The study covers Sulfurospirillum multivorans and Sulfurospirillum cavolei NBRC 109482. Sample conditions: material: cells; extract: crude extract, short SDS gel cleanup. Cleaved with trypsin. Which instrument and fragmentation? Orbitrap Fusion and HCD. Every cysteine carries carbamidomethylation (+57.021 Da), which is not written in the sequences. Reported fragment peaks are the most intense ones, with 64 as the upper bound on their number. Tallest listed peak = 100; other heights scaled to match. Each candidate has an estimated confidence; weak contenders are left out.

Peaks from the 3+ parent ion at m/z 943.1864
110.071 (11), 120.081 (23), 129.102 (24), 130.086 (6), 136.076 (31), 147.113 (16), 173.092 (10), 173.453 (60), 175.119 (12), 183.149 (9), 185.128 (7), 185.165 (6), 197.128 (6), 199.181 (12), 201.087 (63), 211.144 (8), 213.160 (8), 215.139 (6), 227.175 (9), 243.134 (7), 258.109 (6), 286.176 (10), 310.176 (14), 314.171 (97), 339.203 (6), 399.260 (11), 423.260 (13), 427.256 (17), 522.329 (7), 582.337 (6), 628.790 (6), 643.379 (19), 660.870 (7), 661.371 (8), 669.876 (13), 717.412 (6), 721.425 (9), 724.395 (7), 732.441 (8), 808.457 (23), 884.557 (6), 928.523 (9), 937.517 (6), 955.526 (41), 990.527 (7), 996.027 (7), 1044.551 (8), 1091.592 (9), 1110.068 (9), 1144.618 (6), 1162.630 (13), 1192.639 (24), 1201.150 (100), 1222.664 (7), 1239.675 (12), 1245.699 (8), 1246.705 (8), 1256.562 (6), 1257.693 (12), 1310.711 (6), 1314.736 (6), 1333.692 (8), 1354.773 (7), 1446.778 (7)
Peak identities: y1 +K = 147.113, y2 +Y = 310.176, y3 +L = 423.260, y4 +V = 522.329, y6 +AQ = 721.425, y7 +S = 808.457, y8 +F = 955.526, y11 +GNL = 1239.675, y12 +A = 1310.711, y21^2 = 1201.150, y22^2 +I = 1257.693, b2 +AE = 201.087, b3 +I = 314.171, b4 +I = 427.256, b12 = 1354.773, y1-H2O = 129.102, y1-NH3 = 130.086, y21-NH3^2 = 1192.639, b21-H2O^2 = 1144.618, a2 = 173.092, a3 = 286.176, a4 = 399.260, p-NH3^3 = 937.517, IP-CO internal = 183.149, VL-CO internal = 185.165, TL-H2O internal = 197.128, II-CO internal = 199.181, IP internal = 211.144, VL internal = 213.160, TL internal = 215.139, II internal = 227.175, EI internal = 243.134, immonium F = 120.081, immonium Y = 136.076
Possible sequences: {"AEIIPLSRPYTLYAGNLFSAQVLYK": "very strong"}
PTMs: none
Elemental formula: C134H207N31O36
Calculated mass: 2826.5320 Da
Matched intensity: 69%
Protein: Periplasmic component of nickel/cobalt ECF transporter, NikK (SMUL_1631, A0AA86AMC1)
Taxon: Sulfurospirillum multivorans